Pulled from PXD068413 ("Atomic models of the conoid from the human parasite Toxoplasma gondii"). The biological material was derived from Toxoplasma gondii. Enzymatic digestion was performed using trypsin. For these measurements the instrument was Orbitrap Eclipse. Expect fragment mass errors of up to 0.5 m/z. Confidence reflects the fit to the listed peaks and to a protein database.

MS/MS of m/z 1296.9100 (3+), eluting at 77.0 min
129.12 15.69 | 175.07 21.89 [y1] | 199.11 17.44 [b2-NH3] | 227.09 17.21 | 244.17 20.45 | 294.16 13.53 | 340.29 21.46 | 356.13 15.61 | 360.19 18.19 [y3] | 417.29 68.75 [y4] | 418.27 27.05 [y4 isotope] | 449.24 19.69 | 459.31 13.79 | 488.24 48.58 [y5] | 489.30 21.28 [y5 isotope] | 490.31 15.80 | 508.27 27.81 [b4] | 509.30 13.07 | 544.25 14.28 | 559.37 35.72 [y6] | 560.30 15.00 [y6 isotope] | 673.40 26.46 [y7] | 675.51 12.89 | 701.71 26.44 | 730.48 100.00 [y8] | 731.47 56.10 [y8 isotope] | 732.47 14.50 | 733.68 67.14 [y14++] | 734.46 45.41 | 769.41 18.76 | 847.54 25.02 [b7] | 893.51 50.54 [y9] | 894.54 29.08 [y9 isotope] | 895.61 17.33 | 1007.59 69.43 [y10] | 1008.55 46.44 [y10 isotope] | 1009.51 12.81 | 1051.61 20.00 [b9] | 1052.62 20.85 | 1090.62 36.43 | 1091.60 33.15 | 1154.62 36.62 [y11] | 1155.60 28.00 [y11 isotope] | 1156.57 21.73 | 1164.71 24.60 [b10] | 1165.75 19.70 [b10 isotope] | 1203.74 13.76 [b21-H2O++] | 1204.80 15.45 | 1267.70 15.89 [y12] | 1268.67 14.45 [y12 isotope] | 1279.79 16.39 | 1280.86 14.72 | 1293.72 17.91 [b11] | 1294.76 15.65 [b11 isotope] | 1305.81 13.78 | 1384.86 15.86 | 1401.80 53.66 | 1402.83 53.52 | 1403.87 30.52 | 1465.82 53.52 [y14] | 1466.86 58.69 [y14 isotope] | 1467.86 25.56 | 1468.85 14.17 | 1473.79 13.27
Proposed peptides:
1. SKYEPELGFIEAEQDENEEDAPTLM(ox)NYGNAAGGQR [confident, 99%]
Mods: oxidation on M25
Precursor error: +0.3 ppm
Cleavages seen: 17 of 34
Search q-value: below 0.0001
From protein: Sortilin, putative (TGME49_290160, S8F3E1)